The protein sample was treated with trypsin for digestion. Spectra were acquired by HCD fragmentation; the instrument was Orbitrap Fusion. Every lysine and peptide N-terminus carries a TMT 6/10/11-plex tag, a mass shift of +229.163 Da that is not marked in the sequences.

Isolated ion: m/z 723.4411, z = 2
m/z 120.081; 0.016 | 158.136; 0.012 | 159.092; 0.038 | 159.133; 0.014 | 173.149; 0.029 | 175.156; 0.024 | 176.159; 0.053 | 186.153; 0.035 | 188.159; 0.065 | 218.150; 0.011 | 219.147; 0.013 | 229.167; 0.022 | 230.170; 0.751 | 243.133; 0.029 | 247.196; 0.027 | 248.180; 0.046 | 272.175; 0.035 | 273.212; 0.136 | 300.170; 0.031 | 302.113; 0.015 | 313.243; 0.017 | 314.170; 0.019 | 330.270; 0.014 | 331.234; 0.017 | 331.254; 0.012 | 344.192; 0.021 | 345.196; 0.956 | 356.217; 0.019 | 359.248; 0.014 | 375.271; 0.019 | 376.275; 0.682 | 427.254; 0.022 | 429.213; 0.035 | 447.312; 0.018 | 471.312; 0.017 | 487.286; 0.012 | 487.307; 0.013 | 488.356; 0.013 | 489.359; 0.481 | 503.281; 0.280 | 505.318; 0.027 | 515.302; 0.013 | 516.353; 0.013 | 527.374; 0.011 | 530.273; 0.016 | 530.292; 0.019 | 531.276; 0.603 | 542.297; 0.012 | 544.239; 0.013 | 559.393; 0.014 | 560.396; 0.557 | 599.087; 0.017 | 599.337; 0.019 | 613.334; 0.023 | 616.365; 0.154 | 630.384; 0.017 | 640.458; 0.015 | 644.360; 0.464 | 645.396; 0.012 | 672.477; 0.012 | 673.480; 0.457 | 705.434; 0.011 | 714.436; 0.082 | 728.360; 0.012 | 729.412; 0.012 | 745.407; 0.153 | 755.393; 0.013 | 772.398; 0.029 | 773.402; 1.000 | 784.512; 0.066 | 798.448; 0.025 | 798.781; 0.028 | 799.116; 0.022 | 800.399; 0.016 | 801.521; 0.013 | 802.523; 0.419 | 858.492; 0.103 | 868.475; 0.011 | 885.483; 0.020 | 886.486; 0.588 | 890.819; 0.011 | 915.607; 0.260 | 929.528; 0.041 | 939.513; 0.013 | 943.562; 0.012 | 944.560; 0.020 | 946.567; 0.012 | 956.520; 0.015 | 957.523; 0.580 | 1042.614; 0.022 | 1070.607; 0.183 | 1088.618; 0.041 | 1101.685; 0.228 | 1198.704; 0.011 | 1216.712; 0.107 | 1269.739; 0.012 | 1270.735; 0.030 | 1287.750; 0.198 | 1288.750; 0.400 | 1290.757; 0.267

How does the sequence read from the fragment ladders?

Taking the precursor at m/z 723.4411 with its charge of 2+, we get a neutral mass of 1444.868 Da.

y series, C-terminal residue first, counted from water plus a proton (19.018):
y1 376.275: +357.257 = K(+229.16)
y2 489.359: +113.084 = L/I
y3 560.396: +71.037 = A
y4 673.480: +113.084 = L/I
y5 802.523: +129.043 = E
y6 915.607: +113.084 = L/I
y7 1101.685: +186.078 = W
Last y ion to MH+: 344.19 = D with the terminal +229.16

b series from the N-terminal end, starting value H+ (1.007):
b1 345.196: +344.189 = D with the terminal +229.16
b2 531.276: +186.080 = W
b3 644.360: +113.084 = L/I
b4 773.402: +129.042 = E
b5 886.486: +113.084 = L/I
b6 957.523: +71.037 = A
b7 1070.607: +113.084 = L/I
MH+ minus water minus the last b ion: 357.26 = K(+229.16)

The match is DWLELALK (calculated mass 1444.870 Da). The ladders do not distinguish L from I.

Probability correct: 99%
What each peak is: 376.275 -> y1, 489.359 -> y2, 560.396 -> y3, 673.480 -> y4, 802.523 -> y5, 915.607 -> y6, 1101.685 -> y7, 345.196 -> b1, 531.276 -> b2, 644.360 -> b3, 773.402 -> b4, 886.486 -> b5, 957.523 -> b6, 1070.607 -> b7, 359.248 -> y1-NH3, 784.512 -> y5-H2O, 755.393 -> b4-H2O, 868.475 -> b5-H2O, 939.513 -> b6-H2O, 503.281 -> a2, 616.365 -> a3, 745.407 -> a4, 858.492 -> a5, 929.528 -> a6, 1042.614 -> a7, 714.436 -> p-H2O++, 243.133 -> LE internal, 272.175 -> WL-CO internal, 300.170 -> WL internal, 314.170 -> ELA internal, 356.217 -> LEL internal, 427.254 -> LELA internal, 429.213 -> WLE internal, 542.297 -> WLEL internal, 159.092 -> imm. W, 230.170 -> intact tag